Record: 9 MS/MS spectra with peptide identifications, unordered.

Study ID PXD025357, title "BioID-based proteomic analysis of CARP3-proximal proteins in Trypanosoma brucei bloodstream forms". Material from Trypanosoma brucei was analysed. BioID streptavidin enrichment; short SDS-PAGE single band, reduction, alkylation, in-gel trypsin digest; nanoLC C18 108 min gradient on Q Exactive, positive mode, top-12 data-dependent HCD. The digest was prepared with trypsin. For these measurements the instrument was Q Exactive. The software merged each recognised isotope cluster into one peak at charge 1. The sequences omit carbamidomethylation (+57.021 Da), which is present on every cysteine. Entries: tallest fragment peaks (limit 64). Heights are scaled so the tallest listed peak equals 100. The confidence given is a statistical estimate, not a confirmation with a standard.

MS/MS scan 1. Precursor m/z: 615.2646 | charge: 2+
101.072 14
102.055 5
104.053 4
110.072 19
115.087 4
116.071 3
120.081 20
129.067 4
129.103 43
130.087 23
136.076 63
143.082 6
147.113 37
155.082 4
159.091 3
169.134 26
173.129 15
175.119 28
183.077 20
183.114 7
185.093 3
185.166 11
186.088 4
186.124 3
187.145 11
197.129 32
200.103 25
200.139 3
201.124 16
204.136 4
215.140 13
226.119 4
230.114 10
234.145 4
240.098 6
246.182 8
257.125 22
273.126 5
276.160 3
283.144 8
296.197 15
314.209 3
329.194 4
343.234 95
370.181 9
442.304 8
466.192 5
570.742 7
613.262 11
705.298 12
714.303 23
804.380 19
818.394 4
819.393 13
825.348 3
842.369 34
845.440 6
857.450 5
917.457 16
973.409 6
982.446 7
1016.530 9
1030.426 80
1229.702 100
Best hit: AQGMQTFCMR
How sure: 0.99
Chemical formula: C49H80N16O15S3
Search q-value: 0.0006
Neutral mass: 1228.515 Da
Annotation:
101.072 14 immonium Q
102.055 5 none
104.053 4 immonium M
110.072 19 none
115.087 4 none
116.071 3 none
120.081 20 immonium F
129.067 4 none
129.103 43 none
130.087 23 none
136.076 63 none
143.082 6 none
147.113 37 none
155.082 4 none
159.091 3 none
169.134 26 none
173.129 15 none
175.119 28 y1
183.077 20 b2-NH3
183.114 7 none
185.093 3 none
185.166 11 none
186.088 4 none
186.124 3 none
187.145 11 none
197.129 32 none
200.103 25 b2
200.139 3 none
201.124 16 none
204.136 4 none
215.140 13 none
226.119 4 none
230.114 10 none
234.145 4 none
240.098 6 b3-NH3
246.182 8 none
257.125 22 b3
273.126 5 none
276.160 3 none
283.144 8 none
296.197 15 none
314.209 3 none
329.194 4 none
343.234 95 none
370.181 9 none
442.304 8 none
466.192 5 y3
570.742 7 y9-H2O++
613.262 11 y4
705.298 12 none
714.303 23 y5
804.380 19 none
818.394 4 none
819.393 13 none
825.348 3 y6-NH3
842.369 34 y6
845.440 6 none
857.450 5 none
917.457 16 none
973.409 6 y7
982.446 7 none
1016.530 9 none
1030.426 80 y8
1229.702 100 none

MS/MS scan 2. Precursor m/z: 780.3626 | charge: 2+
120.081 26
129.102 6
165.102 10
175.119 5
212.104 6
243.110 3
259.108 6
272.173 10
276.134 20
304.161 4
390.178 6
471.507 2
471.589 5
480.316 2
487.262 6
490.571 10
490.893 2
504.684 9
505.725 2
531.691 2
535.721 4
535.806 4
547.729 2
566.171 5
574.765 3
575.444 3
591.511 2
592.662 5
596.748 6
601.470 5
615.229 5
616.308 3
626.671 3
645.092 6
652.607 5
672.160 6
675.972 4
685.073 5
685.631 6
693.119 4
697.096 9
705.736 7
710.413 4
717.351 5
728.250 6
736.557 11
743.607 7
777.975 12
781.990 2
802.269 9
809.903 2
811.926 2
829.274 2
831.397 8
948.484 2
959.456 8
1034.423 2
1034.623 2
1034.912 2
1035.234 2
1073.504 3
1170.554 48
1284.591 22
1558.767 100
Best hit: FQNPNQNTESQPR
How sure: 0.99
Chemical formula: C64H98N22O24
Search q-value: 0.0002
Neutral mass: 1558.711 Da
Annotation:
120.081 26 immonium F
129.102 6 none
165.102 10 none
175.119 5 y1
212.104 6 none
243.110 3 none
259.108 6 b2-NH3
272.173 10 y2
276.134 20 b2
304.161 4 none
390.178 6 b3
471.507 2 none
471.589 5 none
480.316 2 none
487.262 6 y4
490.571 10 none
490.893 2 none
504.684 9 none
505.725 2 none
531.691 2 none
535.721 4 none
535.806 4 none
547.729 2 none
566.171 5 none
574.765 3 none
575.444 3 none
591.511 2 none
592.662 5 none
596.748 6 none
601.470 5 none
615.229 5 none
616.308 3 y5
626.671 3 none
645.092 6 none
652.607 5 none
672.160 6 none
675.972 4 none
685.073 5 none
685.631 6 none
693.119 4 none
697.096 9 none
705.736 7 none
710.413 4 none
717.351 5 y6
728.250 6 none
736.557 11 none
743.607 7 none
777.975 12 none
781.990 2 none
802.269 9 none
809.903 2 none
811.926 2 none
829.274 2 none
831.397 8 y7
948.484 2 none
959.456 8 y8
1034.423 2 none
1034.623 2 none
1034.912 2 none
1035.234 2 none
1073.504 3 y9
1170.554 48 y10
1284.591 22 y11
1558.767 100 none

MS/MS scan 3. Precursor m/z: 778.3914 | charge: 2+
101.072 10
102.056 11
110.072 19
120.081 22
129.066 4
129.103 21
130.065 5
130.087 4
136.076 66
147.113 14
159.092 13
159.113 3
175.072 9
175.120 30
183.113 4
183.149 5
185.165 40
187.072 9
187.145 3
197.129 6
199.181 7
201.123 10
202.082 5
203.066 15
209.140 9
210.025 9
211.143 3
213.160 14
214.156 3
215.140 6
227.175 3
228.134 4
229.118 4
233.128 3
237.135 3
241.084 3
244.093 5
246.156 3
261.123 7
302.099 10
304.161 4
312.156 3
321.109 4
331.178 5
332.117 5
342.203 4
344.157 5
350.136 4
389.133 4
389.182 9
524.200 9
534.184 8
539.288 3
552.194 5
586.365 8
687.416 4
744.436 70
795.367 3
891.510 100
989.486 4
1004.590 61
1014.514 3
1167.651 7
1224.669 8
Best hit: SDEGYLFGTNAIIR
How sure: 0.99
Chemical formula: C69H106N18O23
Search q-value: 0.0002
Neutral mass: 1554.768 Da
Annotation:
101.072 10 none
102.056 11 immonium E
110.072 19 none
120.081 22 immonium F
129.066 4 none
129.103 21 none
130.065 5 none
130.087 4 none
136.076 66 immonium Y
147.113 14 none
159.092 13 none
159.113 3 none
175.072 9 a2
175.120 30 y1
183.113 4 none
183.149 5 none
185.165 40 none
187.072 9 internal EG
187.145 3 none
197.129 6 none
199.181 7 internal II-CO
201.123 10 none
202.082 5 none
203.066 15 b2
209.140 9 none
210.025 9 none
211.143 3 none
213.160 14 none
214.156 3 none
215.140 6 none
227.175 3 internal II
228.134 4 none
229.118 4 none
233.128 3 none
237.135 3 none
241.084 3 none
244.093 5 none
246.156 3 none
261.123 7 none
302.099 10 internal DEG
304.161 4 none
312.156 3 none
321.109 4 none
331.178 5 none
332.117 5 none
342.203 4 none
344.157 5 internal GTNA
350.136 4 internal EGY
389.133 4 b4
389.182 9 none
524.200 9 a5
534.184 8 b5-H2O
539.288 3 none
552.194 5 b5
586.365 8 y5
687.416 4 y6
744.436 70 y7
795.367 3 none
891.510 100 y8
989.486 4 none
1004.590 61 y9
1014.514 3 none
1167.651 7 y10
1224.669 8 y11

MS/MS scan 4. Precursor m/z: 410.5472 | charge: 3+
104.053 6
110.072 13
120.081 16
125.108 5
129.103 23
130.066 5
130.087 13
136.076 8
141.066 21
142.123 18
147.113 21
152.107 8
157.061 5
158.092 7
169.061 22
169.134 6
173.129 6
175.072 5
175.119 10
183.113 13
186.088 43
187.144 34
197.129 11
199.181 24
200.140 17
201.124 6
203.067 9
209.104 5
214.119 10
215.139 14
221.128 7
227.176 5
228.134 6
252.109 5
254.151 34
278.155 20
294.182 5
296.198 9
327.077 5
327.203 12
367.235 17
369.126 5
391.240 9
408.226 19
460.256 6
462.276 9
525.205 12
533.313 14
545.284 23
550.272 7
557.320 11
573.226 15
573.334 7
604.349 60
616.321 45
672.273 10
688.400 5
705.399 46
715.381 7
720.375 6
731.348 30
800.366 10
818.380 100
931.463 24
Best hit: ANLLSDAHNFK
How sure: 0.99
Chemical formula: C54H84N16O17
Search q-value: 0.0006
Neutral mass: 1228.620 Da
Annotation:
104.053 6 none
110.072 13 immonium H
120.081 16 immonium F
125.108 5 none
129.103 23 y1-H2O
130.066 5 none
130.087 13 y1-NH3
136.076 8 none
141.066 21 none
142.123 18 none
147.113 21 y1
152.107 8 none
157.061 5 none
158.092 7 a2
169.061 22 b2-NH3
169.134 6 none
173.129 6 none
175.072 5 none
175.119 10 none
183.113 13 none
186.088 43 b2
187.144 34 none
197.129 11 none
199.181 24 none
200.140 17 none
201.124 6 none
203.067 9 none
209.104 5 none
214.119 10 none
215.139 14 none
221.128 7 none
227.176 5 none
228.134 6 none
252.109 5 none
254.151 34 none
278.155 20 none
294.182 5 y2
296.198 9 none
327.077 5 none
327.203 12 none
367.235 17 none
369.126 5 none
391.240 9 none
408.226 19 y3
460.256 6 none
462.276 9 none
525.205 12 none
533.313 14 none
545.284 23 y4
550.272 7 none
557.320 11 none
573.226 15 none
573.334 7 none
604.349 60 none
616.321 45 y5
672.273 10 none
688.400 5 none
705.399 46 none
715.381 7 none
720.375 6 none
731.348 30 y6
800.366 10 y7-H2O
818.380 100 y7
931.463 24 y8

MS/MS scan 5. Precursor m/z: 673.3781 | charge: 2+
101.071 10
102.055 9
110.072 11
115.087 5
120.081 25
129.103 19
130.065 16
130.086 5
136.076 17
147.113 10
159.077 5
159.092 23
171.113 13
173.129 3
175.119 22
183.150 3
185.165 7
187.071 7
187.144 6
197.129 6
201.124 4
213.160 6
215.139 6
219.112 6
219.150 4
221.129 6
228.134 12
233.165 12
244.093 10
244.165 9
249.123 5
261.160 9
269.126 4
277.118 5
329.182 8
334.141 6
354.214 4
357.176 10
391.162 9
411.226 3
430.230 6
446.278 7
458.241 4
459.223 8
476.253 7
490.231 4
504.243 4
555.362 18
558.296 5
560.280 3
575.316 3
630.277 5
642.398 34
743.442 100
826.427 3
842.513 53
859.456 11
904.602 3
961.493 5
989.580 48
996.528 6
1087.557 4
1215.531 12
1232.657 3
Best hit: LGGEFVTSPVALR
How sure: 0.99
Chemical formula: C61H100N16O18
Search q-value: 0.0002
Neutral mass: 1344.742 Da
Annotation:
101.071 10 none
102.055 9 immonium E
110.072 11 none
115.087 5 none
120.081 25 immonium F
129.103 19 none
130.065 16 none
130.086 5 none
136.076 17 none
147.113 10 none
159.077 5 internal GE-CO
159.092 23 none
171.113 13 b2
173.129 3 internal VT-CO
175.119 22 y1
183.150 3 none
185.165 7 none
187.071 7 internal GE
187.144 6 none
197.129 6 internal PV
201.124 4 internal VT
213.160 6 none
215.139 6 none
219.112 6 none
219.150 4 none
221.129 6 none
228.134 12 b3
233.165 12 none
244.093 10 internal GGE
244.165 9 none
249.123 5 internal EF-CO
261.160 9 none
269.126 4 none
277.118 5 internal EF
329.182 8 a4
334.141 6 internal GEF
354.214 4 none
357.176 10 b4
391.162 9 internal GGEF
411.226 3 none
430.230 6 none
446.278 7 none
458.241 4 none
459.223 8 none
476.253 7 a5
490.231 4 none
504.243 4 b5
555.362 18 y5
558.296 5 none
560.280 3 none
575.316 3 none
630.277 5 none
642.398 34 y6
743.442 100 y7
826.427 3 none
842.513 53 y8
859.456 11 none
904.602 3 none
961.493 5 none
989.580 48 y9
996.528 6 none
1087.557 4 none
1215.531 12 none
1232.657 3 y12

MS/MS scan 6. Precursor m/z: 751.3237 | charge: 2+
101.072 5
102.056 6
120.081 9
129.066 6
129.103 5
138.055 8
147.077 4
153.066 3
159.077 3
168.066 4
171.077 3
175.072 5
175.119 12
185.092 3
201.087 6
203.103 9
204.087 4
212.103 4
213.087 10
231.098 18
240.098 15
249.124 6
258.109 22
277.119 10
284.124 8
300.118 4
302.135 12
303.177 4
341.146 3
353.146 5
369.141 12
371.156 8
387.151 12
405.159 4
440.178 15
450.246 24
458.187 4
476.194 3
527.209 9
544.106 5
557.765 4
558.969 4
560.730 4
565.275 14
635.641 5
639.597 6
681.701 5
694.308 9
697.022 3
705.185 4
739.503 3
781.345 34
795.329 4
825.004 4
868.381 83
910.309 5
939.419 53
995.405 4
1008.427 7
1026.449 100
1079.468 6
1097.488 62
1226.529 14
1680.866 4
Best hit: SSTEASASSEDFQR
How sure: 0.99
Chemical formula: C59H92N18O28
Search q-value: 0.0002
Neutral mass: 1500.633 Da
Annotation:
101.072 5 immonium Q
102.056 6 immonium E
120.081 9 immonium F
129.066 6 none
129.103 5 none
138.055 8 none
147.077 4 a2
153.066 3 none
159.077 3 internal AS
168.066 4 none
171.077 3 none
175.072 5 b2
175.119 12 y1
185.092 3 none
201.087 6 internal EA
203.103 9 internal TE-CO
204.087 4 none
212.103 4 none
213.087 10 internal TE-H2O
231.098 18 internal TE
240.098 15 none
249.124 6 none
258.109 22 b3-H2O
277.119 10 none
284.124 8 internal TEA-H2O
300.118 4 none
302.135 12 internal TEA
303.177 4 y2
341.146 3 none
353.146 5 none
369.141 12 none
371.156 8 none
387.151 12 b4-H2O
405.159 4 b4
440.178 15 none
450.246 24 y3
458.187 4 b5-H2O
476.194 3 b5
527.209 9 none
544.106 5 none
557.765 4 none
558.969 4 none
560.730 4 none
565.275 14 y4
635.641 5 none
639.597 6 none
681.701 5 none
694.308 9 none
697.022 3 none
705.185 4 none
739.503 3 none
781.345 34 y6
795.329 4 none
825.004 4 none
868.381 83 y7
910.309 5 none
939.419 53 y8
995.405 4 none
1008.427 7 none
1026.449 100 y9
1079.468 6 y10-H2O
1097.488 62 y10
1226.529 14 y11
1680.866 4 none

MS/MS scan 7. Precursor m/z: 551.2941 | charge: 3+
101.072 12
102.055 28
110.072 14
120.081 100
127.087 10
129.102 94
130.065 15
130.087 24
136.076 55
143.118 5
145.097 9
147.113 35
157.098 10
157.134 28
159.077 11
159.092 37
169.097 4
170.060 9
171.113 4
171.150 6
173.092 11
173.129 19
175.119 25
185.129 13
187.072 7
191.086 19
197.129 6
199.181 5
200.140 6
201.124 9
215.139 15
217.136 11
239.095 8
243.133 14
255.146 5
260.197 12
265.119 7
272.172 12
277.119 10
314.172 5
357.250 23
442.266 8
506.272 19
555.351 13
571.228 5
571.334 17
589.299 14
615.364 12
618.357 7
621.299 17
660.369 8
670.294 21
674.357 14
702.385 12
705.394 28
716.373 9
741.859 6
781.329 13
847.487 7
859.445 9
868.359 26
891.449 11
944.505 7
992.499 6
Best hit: AKFEIATGESFNPIK
How sure: 0.99
Chemical formula: C76H118N18O23
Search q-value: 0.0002
Neutral mass: 1650.860 Da
Annotation:
101.072 12 none
102.055 28 immonium E
110.072 14 none
120.081 100 immonium F
127.087 10 none
129.102 94 y1-H2O
130.065 15 none
130.087 24 y1-NH3
136.076 55 none
143.118 5 none
145.097 9 none
147.113 35 y1
157.098 10 none
157.134 28 none
159.077 11 none
159.092 37 none
169.097 4 none
170.060 9 none
171.113 4 none
171.150 6 none
173.092 11 none
173.129 19 none
175.119 25 none
185.129 13 none
187.072 7 none
191.086 19 none
197.129 6 none
199.181 5 none
200.140 6 b2
201.124 9 none
215.139 15 none
217.136 11 none
239.095 8 none
243.133 14 none
255.146 5 none
260.197 12 y2
265.119 7 none
272.172 12 none
277.119 10 none
314.172 5 internal EIA
357.250 23 y3
442.266 8 none
506.272 19 none
555.351 13 none
571.228 5 none
571.334 17 none
589.299 14 none
615.364 12 none
618.357 7 y5
621.299 17 none
660.369 8 b6
670.294 21 none
674.357 14 none
702.385 12 none
705.394 28 y6
716.373 9 none
741.859 6 none
781.329 13 none
847.487 7 none
859.445 9 none
868.359 26 none
891.449 11 y8
944.505 7 none
992.499 6 y9

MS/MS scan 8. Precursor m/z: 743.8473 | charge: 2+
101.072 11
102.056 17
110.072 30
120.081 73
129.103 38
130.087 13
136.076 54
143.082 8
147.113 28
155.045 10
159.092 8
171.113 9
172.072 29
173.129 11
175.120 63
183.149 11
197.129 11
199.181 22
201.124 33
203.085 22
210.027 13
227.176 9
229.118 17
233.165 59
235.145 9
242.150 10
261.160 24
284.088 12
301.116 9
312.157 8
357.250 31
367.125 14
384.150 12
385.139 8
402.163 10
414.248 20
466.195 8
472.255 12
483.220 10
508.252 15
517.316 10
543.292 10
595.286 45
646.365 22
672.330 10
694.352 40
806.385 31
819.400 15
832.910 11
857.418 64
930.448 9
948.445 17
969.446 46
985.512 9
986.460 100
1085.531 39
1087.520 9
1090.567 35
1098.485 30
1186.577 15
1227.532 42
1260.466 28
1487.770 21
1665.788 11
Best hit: GNETVEYVSFADR
How sure: 0.99
Chemical formula: C64H95N17O24
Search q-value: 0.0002
Neutral mass: 1485.680 Da
Annotation:
101.072 11 none
102.056 17 immonium E
110.072 30 none
120.081 73 immonium F
129.103 38 none
130.087 13 none
136.076 54 immonium Y
143.082 8 none
147.113 28 none
155.045 10 b2-NH3
159.092 8 none
171.113 9 none
172.072 29 b2
173.129 11 internal TV-CO
175.120 63 y1
183.149 11 none
197.129 11 none
199.181 22 none
201.124 33 internal TV
203.085 22 none
210.027 13 none
227.176 9 none
229.118 17 internal VE
233.165 59 none
235.145 9 none
242.150 10 none
261.160 24 none
284.088 12 b3-NH3
301.116 9 b3
312.157 8 none
357.250 31 none
367.125 14 none
384.150 12 b4-H2O
385.139 8 b4-NH3
402.163 10 b4
414.248 20 none
466.195 8 none
472.255 12 none
483.220 10 b5-H2O
508.252 15 y4
517.316 10 none
543.292 10 none
595.286 45 y5
646.365 22 none
672.330 10 none
694.352 40 y6
806.385 31 none
819.400 15 none
832.910 11 none
857.418 64 y7
930.448 9 none
948.445 17 none
969.446 46 none
985.512 9 none
986.460 100 y8
1085.531 39 y9
1087.520 9 none
1090.567 35 none
1098.485 30 none
1186.577 15 y10
1227.532 42 none
1260.466 28 none
1487.770 21 none
1665.788 11 none

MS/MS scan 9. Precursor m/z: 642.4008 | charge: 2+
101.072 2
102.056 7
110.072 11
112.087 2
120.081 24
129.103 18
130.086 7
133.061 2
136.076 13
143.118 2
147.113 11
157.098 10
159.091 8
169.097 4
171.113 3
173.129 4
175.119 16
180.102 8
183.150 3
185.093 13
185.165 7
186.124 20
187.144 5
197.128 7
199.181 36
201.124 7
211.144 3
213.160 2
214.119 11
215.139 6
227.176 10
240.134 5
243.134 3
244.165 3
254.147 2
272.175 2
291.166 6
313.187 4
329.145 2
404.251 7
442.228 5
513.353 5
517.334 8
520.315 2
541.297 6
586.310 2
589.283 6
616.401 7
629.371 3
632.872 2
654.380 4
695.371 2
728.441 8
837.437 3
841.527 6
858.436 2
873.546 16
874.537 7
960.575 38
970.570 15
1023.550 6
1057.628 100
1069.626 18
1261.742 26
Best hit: ILPSGSLVLLGSK
How sure: 0.99
Chemical formula: C59H106N14O17
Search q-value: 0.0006
Neutral mass: 1282.787 Da
Annotation:
101.072 2 none
102.056 7 none
110.072 11 none
112.087 2 none
120.081 24 none
129.103 18 y1-H2O
130.086 7 y1-NH3
133.061 2 none
136.076 13 none
143.118 2 internal LG-CO
147.113 11 y1
157.098 10 internal PS-CO
159.091 8 none
169.097 4 none
171.113 3 internal LG
173.129 4 internal SL-CO
175.119 16 none
180.102 8 none
183.150 3 internal LP-CO
185.093 13 internal PS
185.165 7 internal LV-CO
186.124 20 none
187.144 5 none
197.128 7 none
199.181 36 a2
201.124 7 internal SL
211.144 3 internal LP
213.160 2 internal LV
214.119 11 none
215.139 6 none
227.176 10 b2
240.134 5 none
243.134 3 none
244.165 3 none
254.147 2 none
272.175 2 none
291.166 6 y3
313.187 4 none
329.145 2 internal PSGS
404.251 7 y4
442.228 5 internal PSGSL
513.353 5 none
517.334 8 y5
520.315 2 y11-H2O++
541.297 6 internal PSGSLV
586.310 2 none
589.283 6 none
616.401 7 y6
629.371 3 none
632.872 2 none
654.380 4 none
695.371 2 none
728.441 8 none
837.437 3 none
841.527 6 none
858.436 2 none
873.546 16 y9
874.537 7 none
960.575 38 y10
970.570 15 none
1023.550 6 none
1057.628 100 y11
1069.626 18 none
1261.742 26 none